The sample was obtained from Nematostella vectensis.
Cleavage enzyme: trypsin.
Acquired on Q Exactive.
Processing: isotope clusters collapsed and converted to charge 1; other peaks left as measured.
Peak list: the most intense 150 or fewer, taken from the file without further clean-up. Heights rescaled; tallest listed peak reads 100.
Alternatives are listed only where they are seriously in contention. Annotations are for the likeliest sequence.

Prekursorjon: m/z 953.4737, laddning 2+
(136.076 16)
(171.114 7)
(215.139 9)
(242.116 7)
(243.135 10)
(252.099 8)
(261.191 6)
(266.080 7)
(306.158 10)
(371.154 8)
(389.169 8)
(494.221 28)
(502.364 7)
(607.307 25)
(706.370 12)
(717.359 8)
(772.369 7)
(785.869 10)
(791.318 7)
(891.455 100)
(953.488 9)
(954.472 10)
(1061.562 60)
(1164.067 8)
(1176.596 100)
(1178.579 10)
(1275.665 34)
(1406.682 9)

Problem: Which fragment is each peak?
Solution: 306.158 = y2, 494.221 = y4, 607.307 = y5, 706.370 = y6, 891.455 = y8, 1061.562 = y10, 1176.596 = y11, 1275.665 = y12, 243.135 = b2, 215.139 = a2, 171.114 = int GL, 389.169 = int ETGT

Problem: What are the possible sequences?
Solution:
  LETGTEVDGLGQVLGMMR	99%

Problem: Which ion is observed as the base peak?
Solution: Ion: y8. m/z: 891.455. Corresponds to the last 8 residues (GQVLGMMR), charge 1+.

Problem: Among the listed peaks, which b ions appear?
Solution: b2.